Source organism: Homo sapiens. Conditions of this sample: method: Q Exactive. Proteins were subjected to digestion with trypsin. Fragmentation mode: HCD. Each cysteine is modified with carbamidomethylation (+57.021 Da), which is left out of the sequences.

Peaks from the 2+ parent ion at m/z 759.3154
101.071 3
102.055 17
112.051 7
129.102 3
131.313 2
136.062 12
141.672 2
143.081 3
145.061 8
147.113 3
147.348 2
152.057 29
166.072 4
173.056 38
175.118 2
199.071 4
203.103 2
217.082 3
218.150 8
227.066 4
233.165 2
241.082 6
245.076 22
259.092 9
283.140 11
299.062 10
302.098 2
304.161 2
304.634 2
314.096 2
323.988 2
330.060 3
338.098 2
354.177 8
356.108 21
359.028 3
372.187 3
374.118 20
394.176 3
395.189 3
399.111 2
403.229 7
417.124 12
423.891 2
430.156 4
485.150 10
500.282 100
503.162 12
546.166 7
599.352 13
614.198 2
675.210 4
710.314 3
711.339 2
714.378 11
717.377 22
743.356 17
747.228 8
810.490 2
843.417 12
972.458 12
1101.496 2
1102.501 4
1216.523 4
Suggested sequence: (+43.01)-EEDEEEDVPGQAK
Confidence: high, 99%
Modifications: carbamylation on the N-terminus
Molecular formula: C60H92N16O30
Calculated monoisotopic mass: 1516.6165 Da
Mass error: -0.2 ppm
Matched intensity: 68%
Organism: Homo sapiens
Residues whose order the peaks leave open: G10-Q11
What each peak is:
101.071 3 imm. Q
102.055 17 imm. E
112.051 7 unknown
129.102 3 y1-H2O
131.313 2 unknown
136.062 12 unknown
141.672 2 unknown
143.081 3 unknown
145.061 8 a1
147.113 3 y1
147.348 2 unknown
152.057 29 unknown
166.072 4 unknown
173.056 38 b1
175.118 2 unknown
199.071 4 unknown
203.103 2 unknown
217.082 3 int. ED-CO
218.150 8 y2
227.066 4 int. ED-H2O
233.165 2 unknown
241.082 6 int. EE-H2O
245.076 22 int. ED
259.092 9 int. EE
283.140 11 int. PGQ
299.062 10 unknown
302.098 2 b2
304.161 2 unknown
304.634 2 unknown
314.096 2 unknown
323.988 2 unknown
330.060 3 unknown
338.098 2 unknown
354.177 8 int. PGQA
356.108 21 int. EDE-H2O
359.028 3 unknown
372.187 3 unknown
374.118 20 int. EDE
394.176 3 unknown
395.189 3 unknown
399.111 2 b3-H2O
403.229 7 y4
417.124 12 b3
423.891 2 unknown
430.156 4 unknown
485.150 10 unknown
500.282 100 y5
503.162 12 int. EDEE
546.166 7 b4
599.352 13 y6
614.198 2 unknown
675.210 4 b5
710.314 3 unknown
711.339 2 unknown
714.378 11 y7
717.377 22 unknown
743.356 17 unknown
747.228 8 unknown
810.490 2 unknown
843.417 12 y8
972.458 12 y9
1101.496 2 y10
1102.501 4 unknown
1216.523 4 y11